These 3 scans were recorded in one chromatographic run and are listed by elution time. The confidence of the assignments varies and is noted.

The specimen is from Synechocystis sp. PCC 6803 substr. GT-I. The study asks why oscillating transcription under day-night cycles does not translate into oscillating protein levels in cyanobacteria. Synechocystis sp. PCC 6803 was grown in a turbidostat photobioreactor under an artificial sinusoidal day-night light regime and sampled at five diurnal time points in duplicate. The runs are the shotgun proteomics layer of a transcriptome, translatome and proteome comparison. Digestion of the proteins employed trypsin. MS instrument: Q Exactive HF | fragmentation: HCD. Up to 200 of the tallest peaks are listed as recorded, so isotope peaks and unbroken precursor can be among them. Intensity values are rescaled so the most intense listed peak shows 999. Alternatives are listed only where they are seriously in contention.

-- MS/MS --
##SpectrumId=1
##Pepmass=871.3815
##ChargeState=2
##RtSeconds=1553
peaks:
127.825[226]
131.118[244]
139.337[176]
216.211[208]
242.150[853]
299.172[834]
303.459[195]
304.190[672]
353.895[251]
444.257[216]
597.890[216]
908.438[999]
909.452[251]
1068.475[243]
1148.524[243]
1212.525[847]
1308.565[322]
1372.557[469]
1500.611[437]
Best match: LQGAC[Carbamidomethyl]GSC[Carbamidomethyl]PS[Formyl]STM[Oxidation]TLK
Probability: 10%
Lower-ranked matches: LQGAC[Carbamidomethyl]GSC[Carbamidomethyl]PSS[Formyl]TM[Oxidation]TLK - 10%; LQGAC[Carbamidomethyl]GSC[Carbamidomethyl]PSST[Formyl]M[Oxidation]TLK - 5%; LQGAC[Carbamidomethyl]GSC[Carbamidomethyl]PSSTM[Oxidation]T[Formyl]LK - 5%; none of these - 70%
These differ only in where the modification sits.
Precursor neutral mass: 1740.748 Da
Peak annotations for the first candidate: 908.44 = y_8 | 1068.48 = y_9 +C[Carbamidomethyl] | 1212.53 = y_11 +GS | 1372.56 = y_12 +C[Carbamidomethyl] | 1500.61 = y_14 +GA | 242.15 = b_2 +LQ | 299.17 = b_3 +G | 1148.52 = y_11-CH4SO | 1308.57 = y_12-CH4SO

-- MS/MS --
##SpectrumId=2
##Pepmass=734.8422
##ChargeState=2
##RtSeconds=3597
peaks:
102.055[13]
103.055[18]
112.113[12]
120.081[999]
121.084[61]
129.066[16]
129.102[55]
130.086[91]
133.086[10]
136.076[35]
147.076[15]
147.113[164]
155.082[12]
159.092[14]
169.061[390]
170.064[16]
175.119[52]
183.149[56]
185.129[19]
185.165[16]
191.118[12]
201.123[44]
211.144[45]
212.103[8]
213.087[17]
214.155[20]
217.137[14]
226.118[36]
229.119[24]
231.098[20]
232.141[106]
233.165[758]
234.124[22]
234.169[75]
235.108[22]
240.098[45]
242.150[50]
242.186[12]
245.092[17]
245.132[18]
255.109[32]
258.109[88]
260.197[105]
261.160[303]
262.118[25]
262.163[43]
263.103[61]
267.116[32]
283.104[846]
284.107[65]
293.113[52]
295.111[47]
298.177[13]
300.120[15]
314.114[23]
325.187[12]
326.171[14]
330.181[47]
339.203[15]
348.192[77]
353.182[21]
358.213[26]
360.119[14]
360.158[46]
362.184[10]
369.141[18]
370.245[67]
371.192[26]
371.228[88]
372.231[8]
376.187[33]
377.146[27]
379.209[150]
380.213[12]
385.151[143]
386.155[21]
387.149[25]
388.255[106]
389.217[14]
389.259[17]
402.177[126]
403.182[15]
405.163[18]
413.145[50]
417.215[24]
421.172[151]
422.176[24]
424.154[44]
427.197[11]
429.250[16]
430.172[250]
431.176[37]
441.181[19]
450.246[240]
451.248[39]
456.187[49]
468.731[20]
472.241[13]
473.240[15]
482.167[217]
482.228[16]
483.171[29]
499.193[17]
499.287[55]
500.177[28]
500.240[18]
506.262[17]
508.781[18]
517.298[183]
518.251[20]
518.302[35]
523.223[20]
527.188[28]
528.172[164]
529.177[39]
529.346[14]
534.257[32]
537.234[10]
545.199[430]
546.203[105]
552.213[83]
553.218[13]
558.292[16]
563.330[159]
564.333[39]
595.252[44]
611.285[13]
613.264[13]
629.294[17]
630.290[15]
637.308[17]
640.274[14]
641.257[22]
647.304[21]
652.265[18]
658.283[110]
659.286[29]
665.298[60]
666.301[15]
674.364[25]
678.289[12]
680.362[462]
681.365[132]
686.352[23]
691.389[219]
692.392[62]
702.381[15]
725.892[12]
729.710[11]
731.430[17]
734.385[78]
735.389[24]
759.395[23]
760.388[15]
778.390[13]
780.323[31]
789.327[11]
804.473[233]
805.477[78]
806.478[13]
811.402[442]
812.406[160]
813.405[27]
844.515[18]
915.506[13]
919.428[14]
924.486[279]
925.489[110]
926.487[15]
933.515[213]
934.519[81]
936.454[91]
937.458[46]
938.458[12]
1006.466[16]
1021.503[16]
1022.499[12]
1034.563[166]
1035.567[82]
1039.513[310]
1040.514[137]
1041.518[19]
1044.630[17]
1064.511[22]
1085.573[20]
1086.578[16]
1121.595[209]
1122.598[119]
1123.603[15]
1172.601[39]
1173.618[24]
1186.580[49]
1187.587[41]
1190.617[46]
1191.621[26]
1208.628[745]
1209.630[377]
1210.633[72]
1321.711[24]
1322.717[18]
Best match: AN[Ammonia-loss]NFDLMYEQIK
Probability: 70%
Lower-ranked matches: none of these - 30%
Precursor neutral mass: 1467.670 Da
Peak annotations: 147.11 = y_1 +K | 260.20 = y_2 +I | 388.26 = y_3 +Q | 517.30 = y_4 +E | 680.36 = y_5 +Y | 811.40 = y_6 +M | 924.49 = y_7 +L | 1039.51 = y_8 +D | 1186.58 = y_9 +F | 169.06 = b_2 +AN[Ammonia-loss] | 283.10 = b_3 +N | 430.17 = b_4 +F | 545.20 = b_5 +D | 658.28 = b_6 +L | 789.33 = b_7 +M | 129.10 = y_1-H2O | 130.09 = y_1-NH3 | 242.19 = y_2-H2O | 370.25 = y_3-H2O | 371.23 = y_3-NH3 | 499.29 = y_4-H2O | 1021.50 = y_8-H2O | 413.15 = b_4-NH3 | 527.19 = b_5-H2O | 528.17 = b_5-NH3 | 640.27 = b_6-H2O | 641.26 = b_6-NH3 | 255.11 = a_3 | 402.18 = a_4 | 630.29 = a_6 | 201.12 = int(DL-CO) | 214.16 = int(QI-CO) | 217.14 = int(LM-CO) | 229.12 = int(DL) | 234.12 = int(NF-CO) | 235.11 = int(FD-CO) | 240.10 = int(EQ-H2O) | 242.15 = int(QI) | 245.13 = int(LM) | 258.11 = int(EQ) | 262.12 = int(NF) | 263.10 = int(FD) | 267.12 = int(MY-CO) | 293.11 = int(YE) | 295.11 = int(MY) | 353.18 = int(EQI-H2O) | 360.16 = int(DLM) | 371.19 = int(EQI) | 376.19 = int(FDL) | 377.15 = int(NFD) | 421.17 = int(YEQ) | 424.15 = int(MYE) | 523.22 = int(DLMY) | 534.26 = int(YEQI) | 537.23 = int(LMYE) | 552.21 = int(MYEQ) | 102.06 = immonium E | 120.08 = immonium F | 136.08 = immonium Y | 121.08 = immonium F 13C | 170.06 = b_2 13C | 284.11 = b_3 13C | 372.23 = y_3-NH3 13C | 389.26 = y_3 13C | 403.18 = a_4 13C | 422.18 = int(YEQ) 13C | 431.18 = b_4 13C | 518.30 = y_4 13C | 529.18 = b_5-NH3 13C | 546.20 = b_5 13C | 553.22 = int(MYEQ) 13C | 659.29 = b_6 13C | 681.37 = y_5 13C | 812.41 = y_6 13C | 813.41 = y_6 13C2 | 925.49 = y_7 13C | 926.49 = y_7 13C2 | 1022.50 = y_8-H2O 13C | 1040.51 = y_8 13C | 1041.52 = y_8 13C2 | 1187.59 = y_9 13C

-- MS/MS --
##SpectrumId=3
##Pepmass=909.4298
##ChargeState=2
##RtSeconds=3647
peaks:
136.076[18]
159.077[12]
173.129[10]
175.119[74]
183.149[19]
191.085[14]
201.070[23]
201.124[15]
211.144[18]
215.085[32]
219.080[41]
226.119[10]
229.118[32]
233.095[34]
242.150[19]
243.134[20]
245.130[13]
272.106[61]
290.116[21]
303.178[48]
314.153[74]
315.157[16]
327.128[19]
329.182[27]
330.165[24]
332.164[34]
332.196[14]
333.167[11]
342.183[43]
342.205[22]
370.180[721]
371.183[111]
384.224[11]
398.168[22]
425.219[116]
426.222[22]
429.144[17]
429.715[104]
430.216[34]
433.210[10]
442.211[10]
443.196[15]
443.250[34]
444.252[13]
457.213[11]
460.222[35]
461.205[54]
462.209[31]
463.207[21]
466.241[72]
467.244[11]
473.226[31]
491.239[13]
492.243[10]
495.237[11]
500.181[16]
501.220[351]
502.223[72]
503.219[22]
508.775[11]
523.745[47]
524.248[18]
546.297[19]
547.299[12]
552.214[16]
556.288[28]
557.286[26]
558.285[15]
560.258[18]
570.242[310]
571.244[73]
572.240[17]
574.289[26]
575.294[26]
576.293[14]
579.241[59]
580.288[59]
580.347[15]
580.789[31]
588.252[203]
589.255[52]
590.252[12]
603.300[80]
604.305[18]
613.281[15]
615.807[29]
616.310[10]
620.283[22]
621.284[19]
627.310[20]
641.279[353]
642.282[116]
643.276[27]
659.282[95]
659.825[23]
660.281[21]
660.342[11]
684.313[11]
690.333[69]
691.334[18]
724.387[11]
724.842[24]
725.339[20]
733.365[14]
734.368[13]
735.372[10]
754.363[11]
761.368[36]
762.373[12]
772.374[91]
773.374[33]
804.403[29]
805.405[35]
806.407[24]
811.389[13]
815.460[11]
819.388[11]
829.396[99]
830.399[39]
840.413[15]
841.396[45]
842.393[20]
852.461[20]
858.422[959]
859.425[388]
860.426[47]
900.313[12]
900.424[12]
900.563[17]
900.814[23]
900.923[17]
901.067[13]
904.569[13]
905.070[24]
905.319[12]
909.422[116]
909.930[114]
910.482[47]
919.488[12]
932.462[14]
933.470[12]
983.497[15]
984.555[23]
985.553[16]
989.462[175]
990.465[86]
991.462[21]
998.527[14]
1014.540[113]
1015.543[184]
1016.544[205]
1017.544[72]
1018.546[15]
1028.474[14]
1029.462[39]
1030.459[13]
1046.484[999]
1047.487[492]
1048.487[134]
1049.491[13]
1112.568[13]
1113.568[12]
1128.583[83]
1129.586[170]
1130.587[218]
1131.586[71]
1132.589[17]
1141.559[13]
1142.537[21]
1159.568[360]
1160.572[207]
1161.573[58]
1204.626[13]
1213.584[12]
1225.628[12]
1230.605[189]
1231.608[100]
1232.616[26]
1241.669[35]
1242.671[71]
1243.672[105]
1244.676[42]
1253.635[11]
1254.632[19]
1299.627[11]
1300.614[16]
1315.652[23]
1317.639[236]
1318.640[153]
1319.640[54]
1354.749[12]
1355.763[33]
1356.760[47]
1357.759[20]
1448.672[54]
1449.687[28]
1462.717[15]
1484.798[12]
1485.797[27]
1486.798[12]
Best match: C[Pyro-carbamidomethyl]LLMSAIGMPASHYQR
Probability: 70%
Lower-ranked matches: none of these - 30%
Precursor neutral mass: 1816.845 Da
Peak annotations: 175.12 = y_1 +R | 303.18 = y_2 +Q | 466.24 = y_3 +Y | 603.30 = y_4 +H | 690.33 = y_5 +S | 761.37 = y_6 +A | 858.42 = y_7 +P | 989.46 = y_8 +M | 495.24 = y_8²⁺ | 1046.48 = y_9 +G | 523.75 = y_9²⁺ | 1159.57 = y_10 +I | 580.29 = y_10²⁺ | 1230.61 = y_11 +A | 615.81 = y_11²⁺ | 1317.64 = y_12 +S | 1448.67 = y_13 +M | 724.84 = y_13²⁺ | 370.18 = b_3 +C[Pyro-carbamidomethyl]LL | 501.22 = b_4 +M | 588.25 = b_5 +S | 772.37 = b_7 +AI | 829.40 = b_8 +G | 840.41 = y_7-H2O | 841.40 = y_7-NH3 | 1028.47 = y_9-H2O | 1029.46 = y_9-NH3 | 1141.56 = y_10-H2O | 1142.54 = y_10-NH3 | 1213.58 = y_11-NH3 | 1299.63 = y_12-H2O | 1300.61 = y_12-NH3 | 570.24 = b_5-H2O | 641.28 = b_6-H2O | 754.36 = b_7-H2O | 811.39 = b_8-H2O | 342.18 = a_3 | 473.23 = a_4 | 560.26 = a_5 | 900.42 = parent-H2O²⁺ | 900.92 = parent-NH3²⁺ | 159.08 = int(SA) | 191.09 = int(MS-CO) | 201.07 = int(MS-H2O) | 219.08 = int(MS) | 242.15 = int(AIG) | 245.13 = int(LM) | 272.11 = int(MSA-H2O) | 290.12 = int(MSA) | 314.15 = int(LMS-H2O) | 329.18 = int(SAIG) | 332.16 = int(LMS) | 684.31 = int(PASHYQ) | 136.08 = immonium Y | 315.16 = int(LMS-H2O) 13C | 333.17 = int(LMS) 13C | 371.18 = b_3 13C | 467.24 = y_3 13C | 502.22 = b_4 13C | 524.25 = y_9²⁺ 13C | 571.24 = b_5-H2O 13C | 580.79 = y_10²⁺ 13C | 589.26 = b_5 13C | 604.31 = y_4 13C | 616.31 = y_11²⁺ 13C | 642.28 = b_6-H2O 13C | 691.33 = y_5 13C | 725.34 = y_13²⁺ 13C | 762.37 = y_6 13C | 773.37 = b_7 13C | 830.40 = b_8 13C | 842.39 = y_7-NH3 13C | 859.43 = y_7 13C | 860.43 = y_7 13C2 | 990.47 = y_8 13C | 991.46 = y_8 13C2 | 1030.46 = y_9-NH3 13C | 1047.49 = y_9 13C | 1048.49 = y_9 13C2 | 1049.49 = y_9 13C3 | 1160.57 = y_10 13C | 1161.57 = y_10 13C2 | 1231.61 = y_11 13C | 1232.62 = y_11 13C2 | 1318.64 = y_12 13C | 1319.64 = y_12 13C2 | 1449.69 = y_13 13C